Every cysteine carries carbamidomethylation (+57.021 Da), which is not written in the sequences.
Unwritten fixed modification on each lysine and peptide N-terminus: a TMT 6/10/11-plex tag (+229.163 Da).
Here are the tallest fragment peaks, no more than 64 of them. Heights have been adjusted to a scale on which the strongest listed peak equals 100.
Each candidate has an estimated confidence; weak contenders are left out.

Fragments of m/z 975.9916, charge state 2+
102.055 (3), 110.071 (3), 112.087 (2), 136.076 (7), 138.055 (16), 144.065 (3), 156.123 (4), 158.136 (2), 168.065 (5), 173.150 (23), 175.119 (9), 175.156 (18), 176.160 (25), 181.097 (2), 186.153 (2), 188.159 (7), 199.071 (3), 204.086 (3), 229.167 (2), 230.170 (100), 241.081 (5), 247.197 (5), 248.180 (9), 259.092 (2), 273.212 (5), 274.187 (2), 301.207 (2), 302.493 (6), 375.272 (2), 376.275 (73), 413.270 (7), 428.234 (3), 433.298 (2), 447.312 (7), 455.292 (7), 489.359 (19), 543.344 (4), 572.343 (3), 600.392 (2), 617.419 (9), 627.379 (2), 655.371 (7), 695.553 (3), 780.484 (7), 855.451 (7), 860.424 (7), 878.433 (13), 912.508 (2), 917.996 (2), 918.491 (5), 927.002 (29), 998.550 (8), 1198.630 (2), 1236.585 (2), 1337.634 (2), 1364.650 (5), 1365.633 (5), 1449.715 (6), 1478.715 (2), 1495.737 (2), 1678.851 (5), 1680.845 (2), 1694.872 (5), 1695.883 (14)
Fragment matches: {"102.055": "imm. E", "112.087": "imm. R-NH3", "136.076": "imm. Y", "230.170": "tag ion", "376.275": "y1", "428.234": "b6-H3PO4^2", "455.292": "b2-H3PO4", "489.359": "y2", "600.392": "y3-NH3", "617.419": "y3", "655.371": "b4-H3PO4", "780.484": "y4", "855.451": "b6-H3PO4", "927.002": "precursor-H3PO4^2", "998.550": "y6", "1198.630": "y8", "1236.585": "b9-H3PO4", "1364.650": "b10-H3PO4", "1365.633": "b10-H3PO4 13C"}
Proposed peptide: S[Phospho]RAEAESMYQIK
Estimated probability: 0.99
Formula: C75[13C]8H138N19[15N]2O28PS | Mass error: -0.1 ppm | Backbone bonds with an ion: 6 of 11 | Neutral mass: 1949.969 Da | Residues the ladder does not order: S1-E4, A5-E6, S7-M8

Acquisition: Species of origin: Homo sapiens. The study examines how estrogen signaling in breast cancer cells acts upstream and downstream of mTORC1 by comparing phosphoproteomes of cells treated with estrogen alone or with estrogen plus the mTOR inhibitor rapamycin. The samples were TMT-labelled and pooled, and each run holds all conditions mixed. Conditions of this sample: strain: MCF-7; material: cells; mixed conditions: estrogen; estrogen plus rapamycin. Measured on Q Exactive.